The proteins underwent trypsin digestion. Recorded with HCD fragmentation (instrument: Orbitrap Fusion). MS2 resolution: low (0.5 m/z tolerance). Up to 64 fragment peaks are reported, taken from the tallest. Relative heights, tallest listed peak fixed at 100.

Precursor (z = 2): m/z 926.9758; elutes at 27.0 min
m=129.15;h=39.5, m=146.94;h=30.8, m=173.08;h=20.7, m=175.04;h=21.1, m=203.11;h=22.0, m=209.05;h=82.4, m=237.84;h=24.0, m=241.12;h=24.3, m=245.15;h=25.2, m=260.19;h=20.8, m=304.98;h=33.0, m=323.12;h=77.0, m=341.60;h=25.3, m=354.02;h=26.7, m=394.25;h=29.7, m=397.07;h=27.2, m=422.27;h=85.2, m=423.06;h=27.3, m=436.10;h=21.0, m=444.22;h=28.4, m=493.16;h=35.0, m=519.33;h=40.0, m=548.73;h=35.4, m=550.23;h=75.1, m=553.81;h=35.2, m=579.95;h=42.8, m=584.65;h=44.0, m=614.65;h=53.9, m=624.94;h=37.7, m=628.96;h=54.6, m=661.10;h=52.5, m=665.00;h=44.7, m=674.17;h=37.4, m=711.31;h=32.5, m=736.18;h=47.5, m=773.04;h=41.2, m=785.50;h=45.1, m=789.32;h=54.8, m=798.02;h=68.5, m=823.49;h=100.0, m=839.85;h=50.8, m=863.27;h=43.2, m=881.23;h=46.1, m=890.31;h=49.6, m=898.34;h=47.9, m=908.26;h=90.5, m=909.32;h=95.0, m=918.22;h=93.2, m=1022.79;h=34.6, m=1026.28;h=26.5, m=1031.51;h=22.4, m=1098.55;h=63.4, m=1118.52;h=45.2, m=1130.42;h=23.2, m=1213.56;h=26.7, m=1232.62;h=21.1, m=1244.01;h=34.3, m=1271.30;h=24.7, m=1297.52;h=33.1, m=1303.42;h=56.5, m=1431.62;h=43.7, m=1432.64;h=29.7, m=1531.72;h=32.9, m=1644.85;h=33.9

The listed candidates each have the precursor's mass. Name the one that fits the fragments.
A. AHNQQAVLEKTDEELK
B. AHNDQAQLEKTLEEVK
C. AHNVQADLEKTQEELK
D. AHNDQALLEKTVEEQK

C
b and y ion matches: 5 for A, 4 for B, 12 for C and 6 for D.

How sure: 99%
Matched peaks: 918.22 (precursor-H2O 2+), 422.27 (b4), 209.05 (b2), 323.12 (b3), 550.23 (b5), 1303.42 (y11), 736.18 (b7), 1431.62 (y12), 129.15 (y1-H2O), 553.81 (b10 2+), 1644.85 (y14), 146.94 (y1), 1432.64 (y12 isotope), 394.25 (a4), 1232.62 (y10), 260.19 (y2)